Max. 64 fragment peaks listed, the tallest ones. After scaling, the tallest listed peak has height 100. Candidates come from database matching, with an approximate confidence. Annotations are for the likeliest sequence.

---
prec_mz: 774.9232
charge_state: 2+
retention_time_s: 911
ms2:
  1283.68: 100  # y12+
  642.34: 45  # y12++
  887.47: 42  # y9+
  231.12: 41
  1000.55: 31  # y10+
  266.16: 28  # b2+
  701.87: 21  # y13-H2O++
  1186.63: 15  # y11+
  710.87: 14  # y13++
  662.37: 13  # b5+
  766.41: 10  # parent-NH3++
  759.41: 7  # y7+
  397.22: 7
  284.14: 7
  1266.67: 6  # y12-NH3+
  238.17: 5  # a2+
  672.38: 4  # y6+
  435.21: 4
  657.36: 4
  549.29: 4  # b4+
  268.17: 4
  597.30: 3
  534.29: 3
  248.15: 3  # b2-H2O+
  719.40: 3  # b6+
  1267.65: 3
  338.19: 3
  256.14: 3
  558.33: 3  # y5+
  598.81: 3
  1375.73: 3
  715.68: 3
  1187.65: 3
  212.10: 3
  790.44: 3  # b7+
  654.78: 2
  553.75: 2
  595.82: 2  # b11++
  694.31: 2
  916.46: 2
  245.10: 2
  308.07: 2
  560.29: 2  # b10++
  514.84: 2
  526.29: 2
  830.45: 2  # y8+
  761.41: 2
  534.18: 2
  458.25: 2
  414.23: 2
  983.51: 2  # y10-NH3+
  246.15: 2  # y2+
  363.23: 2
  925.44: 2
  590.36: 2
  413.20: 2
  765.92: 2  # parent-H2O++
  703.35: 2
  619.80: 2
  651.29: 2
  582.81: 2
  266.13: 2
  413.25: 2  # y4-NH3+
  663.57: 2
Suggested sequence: KHPWLGASNQALAR
Probability correct: 99%
Mods: none; Elemental formula: C69H109N23O18; Calculated mass: 1547.8321 Da; Precursor error: -0.2 ppm; Share of listed intensity explained: 73%; Backbone bonds with an ion: 12 of 13; Precursor neutral mass: 1547.832 Da; Order not fixed by the main ion series: A13-R14

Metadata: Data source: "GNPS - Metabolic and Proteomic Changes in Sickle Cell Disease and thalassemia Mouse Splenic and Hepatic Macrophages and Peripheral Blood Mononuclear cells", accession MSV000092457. The sample derives from Mus musculus. Experimental condition: material: spleen macrophages; health: beta-thalassemia; genotype: Hbbth3/+ (heterozygous beta1/beta2 globin deletion). Proteolysis was carried out with trypsin. The mass spectrometer used for acquisition was timsTOF Pro 2.